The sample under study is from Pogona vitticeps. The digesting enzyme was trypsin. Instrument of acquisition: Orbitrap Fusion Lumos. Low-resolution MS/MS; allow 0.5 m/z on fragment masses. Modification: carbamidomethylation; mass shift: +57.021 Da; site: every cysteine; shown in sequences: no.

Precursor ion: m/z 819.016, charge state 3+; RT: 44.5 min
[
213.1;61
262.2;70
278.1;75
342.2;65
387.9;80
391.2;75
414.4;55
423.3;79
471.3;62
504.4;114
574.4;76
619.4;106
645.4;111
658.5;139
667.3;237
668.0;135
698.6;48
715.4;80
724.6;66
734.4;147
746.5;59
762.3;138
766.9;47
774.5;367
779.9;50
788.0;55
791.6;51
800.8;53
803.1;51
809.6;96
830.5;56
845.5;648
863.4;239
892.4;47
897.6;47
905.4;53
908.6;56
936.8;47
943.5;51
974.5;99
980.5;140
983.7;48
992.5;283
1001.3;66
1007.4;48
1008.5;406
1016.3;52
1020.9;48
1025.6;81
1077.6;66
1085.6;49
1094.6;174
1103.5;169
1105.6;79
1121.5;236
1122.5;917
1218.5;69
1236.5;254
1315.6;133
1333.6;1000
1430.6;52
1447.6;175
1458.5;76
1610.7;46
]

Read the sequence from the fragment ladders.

Precursor m/z = 819.016, charge = 3+, neutral mass = 2454.026 Da.

y ions, from the C-terminus, starting at water plus a proton (19.018):
y2 262.2: +243.2 = a gap that may be D + K/Q, or E + N, or G + W, or R + S (this step gives no order)
y3 391.2: +129.0 = E
y4 504.4: +113.2 = L/I
y5 619.4: +115.0 = D
y6 734.4: +115.0 = D
y7 863.4: +129.0 = E
y8 992.5: +129.1 = E
y9 1121.5: +129.0 = E
y10 1236.5: +115.0 = D
y11 1333.6: +97.1 = P
y12 1447.6: +114.0 = N
y13 1610.7: +163.1 = Y
Step from the final y ion to the whole peptide (MH+): 844.3 = residues not identified by this step

b ions read from the N-terminal end; the starting point is a proton (1.007):
b ion 414.4: +413.4 = residues not identified by this step
b ion 574.4: +160.0 = C(+57.02)
b ion 645.4: +71.0 = A
b ion 774.5: +129.1 = E
b ion 845.5: +71.0 = A
b ion 1008.5: +163.0 = Y
b ion 1122.5: +114.0 = N

So far the sequence reads [413.4 Da]CAEAYNPDEEEDDLE[243.2 Da], with masses in place of the unread parts. L is written for L/I.

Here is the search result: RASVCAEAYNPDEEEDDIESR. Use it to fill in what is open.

RASV weighs 413.239, for the gap of 413.4.
SR weighs 243.133, for the gap of 243.2.
Its calculated mass is 2454.024 Da, and the precursor gives 2454.026.

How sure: 99%
Ions assigned: y2 262.2 | b7^2 387.9 | y3 391.2 | b4 414.4 | y4 504.4 | b5 574.4 | y5 619.4 | b6 645.4 | y11-H2O^2 658.5 | y11^2 667.3 | b12^2 668.0 | y12-H2O^2 715.4 | y12^2 724.6 | y6 734.4 | a7 746.5 | b7 774.5 | b14-H2O^2 788.0 | b8 845.5 | y7 863.4 | y8-H2O 974.5 | a9 980.5 | y8 992.5 | b9 1008.5 | a10 1094.6 | y9-H2O 1103.5 | y9 1121.5 | b10 1122.5 | y10-H2O 1218.5 | y10 1236.5 | y11-H2O 1315.6 | y11 1333.6 | y12-NH3 1430.6 | y12 1447.6 | y13 1610.7